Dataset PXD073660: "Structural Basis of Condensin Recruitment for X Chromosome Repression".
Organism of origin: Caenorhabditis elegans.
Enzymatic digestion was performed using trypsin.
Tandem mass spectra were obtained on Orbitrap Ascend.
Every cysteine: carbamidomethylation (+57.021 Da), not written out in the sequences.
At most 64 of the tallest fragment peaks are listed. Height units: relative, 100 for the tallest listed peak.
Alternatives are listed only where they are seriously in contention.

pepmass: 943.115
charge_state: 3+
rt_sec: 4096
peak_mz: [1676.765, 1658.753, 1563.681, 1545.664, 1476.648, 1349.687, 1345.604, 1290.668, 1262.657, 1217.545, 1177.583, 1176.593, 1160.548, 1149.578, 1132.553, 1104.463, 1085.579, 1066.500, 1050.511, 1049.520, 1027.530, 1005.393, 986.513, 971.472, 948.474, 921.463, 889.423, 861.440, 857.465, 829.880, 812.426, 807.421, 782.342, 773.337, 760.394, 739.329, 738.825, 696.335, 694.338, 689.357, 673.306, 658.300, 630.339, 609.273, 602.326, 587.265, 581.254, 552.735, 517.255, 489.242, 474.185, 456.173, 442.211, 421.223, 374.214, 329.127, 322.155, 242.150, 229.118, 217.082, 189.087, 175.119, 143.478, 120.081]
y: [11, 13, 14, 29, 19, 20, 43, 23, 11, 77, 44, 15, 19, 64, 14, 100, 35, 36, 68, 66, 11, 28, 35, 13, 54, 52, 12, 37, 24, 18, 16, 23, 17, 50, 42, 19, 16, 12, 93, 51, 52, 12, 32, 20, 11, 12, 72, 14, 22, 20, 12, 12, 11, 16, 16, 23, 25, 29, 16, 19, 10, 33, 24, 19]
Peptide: [Dimethyl]-ADYEDHTFVLQMSIVENIICVM[Oxidation]R
Reliability: fairly confident, 90%
Lower-ranked matches: none found
Molecular formula: C123H195N31O39S3
Intensity explained: 38%
Bonds covered: 12 of 22
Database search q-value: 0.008
Interpreted peaks:
m/z 120.081: immonium F
m/z 175.119: y1
m/z 322.155: y2
m/z 421.223: y3
m/z 517.255: y4-CH4SO
m/z 581.254: y4
m/z 630.339: y5-CH4SO
m/z 694.338: y5
m/z 807.421: y6
m/z 857.465: y7-CH4SO
m/z 861.440: y14(2+)
m/z 889.423: b15(2+)
m/z 921.463: y7
m/z 986.513: y8-CH4SO
m/z 1050.511: y8
m/z 1085.579: y9-CH4SO
m/z 1132.553: y9-NH3
m/z 1149.578: y9
m/z 1262.657: y10
m/z 1349.687: y11